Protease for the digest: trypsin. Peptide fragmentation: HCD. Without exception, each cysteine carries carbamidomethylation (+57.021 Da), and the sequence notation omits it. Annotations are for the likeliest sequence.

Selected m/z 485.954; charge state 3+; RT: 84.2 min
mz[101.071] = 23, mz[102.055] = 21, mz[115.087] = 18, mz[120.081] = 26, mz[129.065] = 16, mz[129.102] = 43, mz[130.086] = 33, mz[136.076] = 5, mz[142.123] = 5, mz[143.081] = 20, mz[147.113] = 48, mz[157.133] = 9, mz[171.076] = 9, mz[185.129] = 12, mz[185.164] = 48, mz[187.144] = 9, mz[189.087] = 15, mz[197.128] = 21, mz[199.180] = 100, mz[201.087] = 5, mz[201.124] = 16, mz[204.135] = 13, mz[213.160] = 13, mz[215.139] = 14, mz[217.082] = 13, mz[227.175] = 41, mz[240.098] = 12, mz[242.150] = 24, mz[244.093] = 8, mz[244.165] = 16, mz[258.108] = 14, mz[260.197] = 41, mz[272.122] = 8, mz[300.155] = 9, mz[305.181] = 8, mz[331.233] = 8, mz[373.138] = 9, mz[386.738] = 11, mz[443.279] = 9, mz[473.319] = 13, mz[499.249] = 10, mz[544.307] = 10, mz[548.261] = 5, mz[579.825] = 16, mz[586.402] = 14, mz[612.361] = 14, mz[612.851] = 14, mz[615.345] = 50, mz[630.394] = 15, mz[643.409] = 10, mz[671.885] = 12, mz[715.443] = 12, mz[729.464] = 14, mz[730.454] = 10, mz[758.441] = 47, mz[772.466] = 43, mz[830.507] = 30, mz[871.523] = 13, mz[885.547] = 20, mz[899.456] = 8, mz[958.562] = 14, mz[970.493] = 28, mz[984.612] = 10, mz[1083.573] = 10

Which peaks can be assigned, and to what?
147.113 (y1+ +K), 260.197 (y2+ +L), 630.394 (y5+ +VRD), 729.464 (y6+ +V), 830.507 (y7+ +T), 958.562 (y8+ +Q), 544.307 (y9++ +E), 579.825 (y10++ +A), 615.345 (y11++ +A), 671.885 (y12++ +L), 227.175 (b2+ +LL), 129.102 (y1-H2O+), 130.086 (y1-NH3+), 199.180 (a2+), 272.122 (int(AAE)), 101.071 (Imm-Q), 102.055 (Imm-E)

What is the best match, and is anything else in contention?
LLAAEQTVVRDLK (confidence 99%)
Likely interfering peptide: TDQEVLGELVRAK [z=3] - 217.082 (b2+), 473.319 (y4+), 586.402 (y5+), 715.443 (y6+), 772.466 (y7+), 885.547 (y8+), 984.612 (y9+)